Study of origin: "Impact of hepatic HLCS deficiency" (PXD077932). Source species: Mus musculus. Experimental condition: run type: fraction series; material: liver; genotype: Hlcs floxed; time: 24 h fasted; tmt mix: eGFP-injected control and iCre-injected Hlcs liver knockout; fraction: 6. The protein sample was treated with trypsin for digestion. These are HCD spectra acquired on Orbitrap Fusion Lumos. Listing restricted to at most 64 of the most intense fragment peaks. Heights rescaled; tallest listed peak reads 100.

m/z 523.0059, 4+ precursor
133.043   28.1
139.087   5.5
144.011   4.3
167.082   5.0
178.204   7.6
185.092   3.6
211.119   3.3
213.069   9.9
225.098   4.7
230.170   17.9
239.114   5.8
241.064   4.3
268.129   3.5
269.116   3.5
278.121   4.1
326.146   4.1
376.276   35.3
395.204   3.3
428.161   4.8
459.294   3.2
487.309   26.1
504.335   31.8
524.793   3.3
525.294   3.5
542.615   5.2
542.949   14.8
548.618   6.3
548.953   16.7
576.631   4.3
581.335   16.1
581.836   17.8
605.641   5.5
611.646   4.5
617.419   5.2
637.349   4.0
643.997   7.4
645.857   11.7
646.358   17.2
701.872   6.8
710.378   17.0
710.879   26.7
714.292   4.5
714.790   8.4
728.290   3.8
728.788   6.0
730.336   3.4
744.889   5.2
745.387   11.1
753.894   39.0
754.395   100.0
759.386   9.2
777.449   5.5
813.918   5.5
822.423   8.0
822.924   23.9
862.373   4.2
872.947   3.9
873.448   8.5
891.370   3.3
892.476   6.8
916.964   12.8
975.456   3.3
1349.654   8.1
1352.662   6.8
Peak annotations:
- 376.28: y1 +K[TMT6plex]
- 504.34: y2 +Q
- 617.42: y3 +I
- 777.45: y4 +C[Carbamidomethyl]
- 892.48: y5 +D
- 524.79: y6^2 +R
- 581.34: y7^2 +L
- 645.86: y8^2 +E
- 710.38: y9^2 +E
- 753.89: y10^2 +S
- 822.42: y11^2 +H
- 548.62: y11^3
- 872.95: y12^2 +T
- 487.31: y2-NH3
- 637.35: y8-NH3^2
- 744.89: y10-H2O^2
- 745.39: y10-NH3^2
- 813.92: y11-NH3^2
- 428.16: b4-H2O
- 728.29: b12-NH3^2
- 133.04: a1
- 167.08: int PS-H2O
- 185.09: int PS
- 211.12: int TH-CO
- 225.10: int HS
- 239.11: int TH
- 326.15: int STH
- 230.17: whole tag
- 525.29: y6^2 13C
- 581.84: y7^2 13C
- 646.36: y8^2 13C
- 710.88: y9^2 13C
- 728.79: b12-NH3^2 13C
Call: C[Carbamidomethyl]PSTHSEELRDC[Carbamidomethyl]IQK[TMT6plex]
Match probability: 99%
Chemical formula: C82[13C]4H142N25[15N]O30S2
Mass error: +0.7 ppm
Backbone bonds with an ion: 12 of 14
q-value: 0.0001
From protein: Glutamate--cysteine ligase regulatory subunit (Gclm, O09172)
Protein positions: 35-49
Organism: Mus musculus
Order not shown by the fragments: C1-S3